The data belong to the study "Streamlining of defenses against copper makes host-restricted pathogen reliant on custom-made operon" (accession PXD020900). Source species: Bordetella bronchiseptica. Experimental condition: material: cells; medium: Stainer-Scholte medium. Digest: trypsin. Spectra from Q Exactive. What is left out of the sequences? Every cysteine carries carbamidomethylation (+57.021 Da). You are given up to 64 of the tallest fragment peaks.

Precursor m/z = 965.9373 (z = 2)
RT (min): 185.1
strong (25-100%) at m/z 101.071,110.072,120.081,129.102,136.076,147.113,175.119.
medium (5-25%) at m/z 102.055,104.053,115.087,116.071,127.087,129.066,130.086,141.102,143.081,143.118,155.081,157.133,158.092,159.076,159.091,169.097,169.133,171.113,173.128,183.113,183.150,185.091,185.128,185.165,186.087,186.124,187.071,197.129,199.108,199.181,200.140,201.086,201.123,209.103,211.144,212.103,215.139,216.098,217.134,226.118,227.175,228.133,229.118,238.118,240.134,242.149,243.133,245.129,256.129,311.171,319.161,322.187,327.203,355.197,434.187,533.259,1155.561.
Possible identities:
  FPGTVTVDGDYM[Oxidation]VVN[Deamidated]GDK [35%]
Observed mass: 1929.860 Da
Annotated peaks:
104.053  Imm-M
120.081  Imm-F
129.102  y1-18
130.086  y1-17
136.076  Imm-Y
147.113  y1
217.134  a2
238.118  internal-PGT-18
245.129  b2
256.129  internal-PGT
319.161  y3
355.197  internal-PGTV
434.187  y4
533.259  y5